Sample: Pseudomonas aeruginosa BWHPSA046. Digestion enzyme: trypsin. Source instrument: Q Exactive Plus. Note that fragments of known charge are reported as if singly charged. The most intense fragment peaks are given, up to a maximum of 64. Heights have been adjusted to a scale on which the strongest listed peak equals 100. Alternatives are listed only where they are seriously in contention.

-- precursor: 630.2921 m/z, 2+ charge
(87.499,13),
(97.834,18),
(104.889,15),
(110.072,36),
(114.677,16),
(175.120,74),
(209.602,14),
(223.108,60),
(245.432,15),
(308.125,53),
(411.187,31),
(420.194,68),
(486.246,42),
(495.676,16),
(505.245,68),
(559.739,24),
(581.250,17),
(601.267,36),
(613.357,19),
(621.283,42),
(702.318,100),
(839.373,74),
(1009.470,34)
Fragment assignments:
175.120	y1+
486.246	y4+
601.267	y5+
702.318	y6+
839.373	y7+
420.194	y7++
1009.470	y9+
505.245	y9++
308.125	b3+
411.187	y7-H2O++
223.108	a2+
621.283	prec-H2O++
110.072	imm(H)
Interpretation: SYGLHTDSSHR - 99%
Mods: none
Chemical formula: C52H78N18O19
Error: +0.5 ppm
Matched intensity: 81%
Cleavages seen: 7 of 10
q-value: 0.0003
Protein: Phenylalanine--tRNA ligase beta subunit (pheT, Q9I0A4)
Protein's organism: Pseudomonas aeruginosa
Residues the ladder does not order: S1-Y2, S8-H10